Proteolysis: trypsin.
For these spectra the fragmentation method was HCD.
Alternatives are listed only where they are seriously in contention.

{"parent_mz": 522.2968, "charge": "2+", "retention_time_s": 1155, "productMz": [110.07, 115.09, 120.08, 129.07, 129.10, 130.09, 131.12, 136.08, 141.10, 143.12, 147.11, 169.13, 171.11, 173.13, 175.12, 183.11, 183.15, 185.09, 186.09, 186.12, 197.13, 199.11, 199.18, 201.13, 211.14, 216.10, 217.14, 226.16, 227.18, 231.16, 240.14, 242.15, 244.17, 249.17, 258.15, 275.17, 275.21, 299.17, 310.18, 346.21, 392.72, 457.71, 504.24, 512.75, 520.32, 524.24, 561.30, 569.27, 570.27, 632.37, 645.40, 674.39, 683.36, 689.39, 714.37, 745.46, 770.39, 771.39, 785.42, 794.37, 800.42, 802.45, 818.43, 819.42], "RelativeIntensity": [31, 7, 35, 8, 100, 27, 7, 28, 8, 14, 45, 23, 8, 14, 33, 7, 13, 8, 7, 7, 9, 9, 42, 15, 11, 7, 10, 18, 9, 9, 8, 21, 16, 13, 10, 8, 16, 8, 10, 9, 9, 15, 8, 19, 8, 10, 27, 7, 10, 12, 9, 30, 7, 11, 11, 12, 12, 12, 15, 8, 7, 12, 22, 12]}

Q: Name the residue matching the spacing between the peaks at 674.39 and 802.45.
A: The spacing comes out at 128.06. That corresponds to glutamine (Q), residue mass 128.06.

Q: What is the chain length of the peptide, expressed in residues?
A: Length: 10 residues.

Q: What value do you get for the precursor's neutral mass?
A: Multiplying (m/z − 1.00728) by 2 gives a neutral mass of 1042.579 Da.

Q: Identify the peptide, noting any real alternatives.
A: AGLQLSQAQK (confidence 99%)

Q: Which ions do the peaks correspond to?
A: y1 at 147.11, y2 at 275.17, y3 at 346.21, y5 at 561.30, y6 at 674.39, y7 at 802.45, b2 at 129.07, b3 at 242.15, y1-H2O at 129.10, y1-NH3 at 130.09, y2-NH3 at 258.15, y7-NH3 at 785.42, y7-H2O²⁺ at 392.72, GLQ internal at 299.17

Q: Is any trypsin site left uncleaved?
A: No site was missed.